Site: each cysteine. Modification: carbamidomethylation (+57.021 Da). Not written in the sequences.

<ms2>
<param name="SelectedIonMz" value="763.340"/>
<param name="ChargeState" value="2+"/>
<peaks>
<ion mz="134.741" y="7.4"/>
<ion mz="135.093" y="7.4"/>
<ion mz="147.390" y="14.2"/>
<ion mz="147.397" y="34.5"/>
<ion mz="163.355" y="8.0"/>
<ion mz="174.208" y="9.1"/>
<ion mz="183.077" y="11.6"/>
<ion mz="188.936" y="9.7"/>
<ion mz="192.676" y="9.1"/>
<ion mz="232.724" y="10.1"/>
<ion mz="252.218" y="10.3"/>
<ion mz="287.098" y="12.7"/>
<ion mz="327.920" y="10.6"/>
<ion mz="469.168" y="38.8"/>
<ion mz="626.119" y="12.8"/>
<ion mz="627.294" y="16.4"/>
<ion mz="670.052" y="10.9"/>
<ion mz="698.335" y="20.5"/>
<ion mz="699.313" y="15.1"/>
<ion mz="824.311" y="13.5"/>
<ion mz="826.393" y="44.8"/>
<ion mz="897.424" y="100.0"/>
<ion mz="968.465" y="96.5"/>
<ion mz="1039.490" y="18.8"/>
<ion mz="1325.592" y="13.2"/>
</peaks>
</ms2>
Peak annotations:
y5	627.294
y6	698.335
y7	826.393
y8	897.424
y9	968.465
y10	1039.490
y14	1325.592
b2-H2O	183.077
b6-H2O	469.168
GGGD internal	287.098
Sequences that fit:
1) EAGGGDAAAQASSFMR: 0.90
Share of listed intensity explained: 67% | Bonds covered: 7 of 15 | Protein: Probable ubiquitin carboxyl-terminal hydrolase creB (LOC113500421, A0A7E5W8K1) | Location: 543-558 | Measured neutral mass: 1524.665 Da | Residues whose order the peaks leave open: E1-A2, G3-D6, S12-R16

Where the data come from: The study's record names Spodoptera frugiperda and Trichoplusia ni. Recorded for this sample: strain: High Five; material: cells; extract: tryptic peptides, high pH reversed-phase prefractionated; method: MaxQuant Andromeda peak list, HCD FTMS. Digestion was done with trypsin. These are deconvoluted peaks, so an ion of higher charge, the precursor included, can appear at its 1+ m/z.